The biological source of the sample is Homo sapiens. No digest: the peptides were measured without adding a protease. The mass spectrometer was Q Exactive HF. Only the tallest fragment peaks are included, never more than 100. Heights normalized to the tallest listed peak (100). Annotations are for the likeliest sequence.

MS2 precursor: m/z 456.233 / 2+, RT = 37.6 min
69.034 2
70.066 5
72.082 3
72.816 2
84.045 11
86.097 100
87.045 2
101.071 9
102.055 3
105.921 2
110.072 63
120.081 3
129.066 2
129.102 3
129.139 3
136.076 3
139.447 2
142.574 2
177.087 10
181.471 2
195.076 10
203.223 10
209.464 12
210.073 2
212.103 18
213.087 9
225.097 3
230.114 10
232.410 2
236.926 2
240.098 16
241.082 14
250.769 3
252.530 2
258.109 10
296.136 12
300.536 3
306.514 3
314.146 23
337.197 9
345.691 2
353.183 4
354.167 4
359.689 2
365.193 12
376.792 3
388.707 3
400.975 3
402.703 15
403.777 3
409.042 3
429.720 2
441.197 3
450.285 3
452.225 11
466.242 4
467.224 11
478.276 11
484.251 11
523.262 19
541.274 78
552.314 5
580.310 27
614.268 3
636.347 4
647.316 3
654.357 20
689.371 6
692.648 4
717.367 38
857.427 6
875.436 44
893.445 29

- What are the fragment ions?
  177.087 is y2 | 314.146 is y3 | 484.251 is y5 | 541.274 is y6 | 654.357 is y7 | 258.109 is b2 | 296.136 is y3-H2O | 466.242 is y5-H2O | 523.262 is y6-H2O | 636.347 is y7-H2O | 240.098 is b2-H2O | 241.082 is b2-NH3 | 353.183 is b3-H2O | 354.167 is b3-NH3 | 467.224 is b5-H2O | 580.310 is b6-H2O | 717.367 is b7-H2O | 402.703 is b8-H2O(2+) | 101.071 is a1 | 230.114 is a2 | 225.097 is int. HS | 365.193 is int. GGLH | 84.045 is immonium E-H2O | 86.097 is immonium L/I | 102.055 is immonium E | 110.072 is immonium H

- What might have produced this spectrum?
  QELGGLHSA
P(correct): 0.99
Lower-ranked matches: nothing close